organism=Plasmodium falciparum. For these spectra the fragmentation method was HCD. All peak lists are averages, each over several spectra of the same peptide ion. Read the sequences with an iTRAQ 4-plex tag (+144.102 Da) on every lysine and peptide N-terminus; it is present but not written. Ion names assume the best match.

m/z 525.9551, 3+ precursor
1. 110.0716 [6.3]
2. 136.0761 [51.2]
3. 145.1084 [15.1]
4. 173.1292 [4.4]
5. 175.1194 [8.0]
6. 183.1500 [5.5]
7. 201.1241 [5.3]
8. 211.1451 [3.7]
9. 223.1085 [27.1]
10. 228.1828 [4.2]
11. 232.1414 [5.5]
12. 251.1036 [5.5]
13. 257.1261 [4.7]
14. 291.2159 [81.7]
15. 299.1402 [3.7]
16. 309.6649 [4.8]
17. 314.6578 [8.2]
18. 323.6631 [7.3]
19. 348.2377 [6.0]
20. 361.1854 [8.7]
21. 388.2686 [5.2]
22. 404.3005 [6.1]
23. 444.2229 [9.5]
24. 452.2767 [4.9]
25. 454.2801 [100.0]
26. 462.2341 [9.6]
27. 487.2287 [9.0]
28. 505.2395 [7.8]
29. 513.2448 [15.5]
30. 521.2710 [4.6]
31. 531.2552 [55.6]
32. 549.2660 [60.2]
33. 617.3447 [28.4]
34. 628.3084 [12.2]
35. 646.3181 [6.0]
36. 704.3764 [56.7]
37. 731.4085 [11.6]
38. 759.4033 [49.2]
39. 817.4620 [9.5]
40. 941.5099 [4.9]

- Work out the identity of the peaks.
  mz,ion
291.2159,y1
454.2801,y2
617.3447,y3
704.3764,y4
817.4620,y5
232.1414,b1
361.1854,b2
462.2341,b3
549.2660,b4
646.3181,b5
759.4033,b6
444.2229,b3-H2O
531.2552,b4-H2O
628.3084,b5-H2O
941.5099,b8-H2O
521.2710,a4
731.4085,a6
173.1292,internal IS-CO
183.1500,internal PL-CO
201.1241,internal IS
211.1451,internal PL
223.1085,internal SY-CO
251.1036,internal SY
136.0761,imm(Y)
145.1084,whole tag

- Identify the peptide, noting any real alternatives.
  SETSPLISYYK, 99%

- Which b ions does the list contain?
  b1, b2, b3, b4, b5 and b6.

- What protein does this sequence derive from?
  Adenylate kinase 1 (AK1, Q8IJV6), residues 205 to 215.

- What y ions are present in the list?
  y1, y2, y3, y4 and y5.